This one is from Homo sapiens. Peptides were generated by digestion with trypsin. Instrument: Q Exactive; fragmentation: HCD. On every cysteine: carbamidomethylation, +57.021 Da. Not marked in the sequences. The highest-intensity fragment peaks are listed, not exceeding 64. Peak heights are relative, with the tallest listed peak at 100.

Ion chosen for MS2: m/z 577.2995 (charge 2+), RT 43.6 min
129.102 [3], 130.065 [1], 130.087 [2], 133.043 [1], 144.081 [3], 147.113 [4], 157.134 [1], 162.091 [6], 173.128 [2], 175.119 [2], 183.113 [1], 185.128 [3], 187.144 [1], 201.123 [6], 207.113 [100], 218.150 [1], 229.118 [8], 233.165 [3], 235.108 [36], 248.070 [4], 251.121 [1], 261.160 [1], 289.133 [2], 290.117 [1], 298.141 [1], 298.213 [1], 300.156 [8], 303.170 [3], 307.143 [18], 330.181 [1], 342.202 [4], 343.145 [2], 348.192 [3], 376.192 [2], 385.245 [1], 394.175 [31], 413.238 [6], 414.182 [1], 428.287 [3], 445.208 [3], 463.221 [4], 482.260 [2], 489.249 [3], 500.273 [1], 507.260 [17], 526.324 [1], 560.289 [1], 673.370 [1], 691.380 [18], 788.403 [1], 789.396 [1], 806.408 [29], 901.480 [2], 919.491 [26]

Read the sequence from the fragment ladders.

Neutral mass 1152.584 Da (precursor m/z 577.2995, 2+).

y ladder as read from the C-terminus, with water plus a proton (19.018) as the base:
y1 147.113: +128.095 = K
y2 307.143: +160.030 = C(+57.02)
y3 394.175: +87.032 = S
y4 507.260: +113.085 = L/I
y6 691.380: +184.120 = a gap that fits A + L/I (order open)
y7 806.408: +115.028 = D
y8 919.491: +113.083 = L/I
Intact peptide (MH+) less the final y ion: 234.10 = a gap that fits A + Y, or F + S, or H + P (order open)

b series, reading in from the N-terminus, initial value a proton (1.007):
b2 235.108: +234.101 = a gap that fits A + Y, or F + S, or H + P (order open)
b3 348.192: +113.084 = L/I
b4 463.221: +115.029 = D

These steps get as far as [234.101 Da]LD[184.120 Da]LSCK, leaving the gaps open. I and L are not distinguished.

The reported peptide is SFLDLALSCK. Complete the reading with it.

- SF: calculated 234.100, observed 234.101
- LA: calculated 184.121, observed 184.120
The peptide's calculated mass is 1152.585 Da.

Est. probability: 0.99
Fragment matches:
y1+ 147.11
y2+ 307.14
y3+ 394.18
y4+ 507.26
y6+ 691.38
y7+ 806.41
y8+ 919.49
b2+ 235.11
b3+ 348.19
b4+ 463.22
y1-H2O+ 129.10
y1-NH3+ 130.09
y2-H2O+ 289.13
y2-NH3+ 290.12
y4-H2O+ 489.25
y5-H2O+ 560.29
y6-H2O+ 673.37
y7-H2O+ 788.40
y8-H2O+ 901.48
b3-H2O+ 330.18
b4-H2O+ 445.21
a2+ 207.11
int(LA-CO) 157.13
int(LS-CO) 173.13
int(LS-H2O) 183.11
int(LA) 185.13
int(LS) 201.12
int(LD) 229.12
int(FL-CO) 233.17
int(SC) 248.07
int(FL) 261.16
int(LAL) 298.21
int(DLA) 300.16
int(LDL) 342.20
int(LALS) 385.25
int(LDLA) 413.24
C(cam) immonium 133.04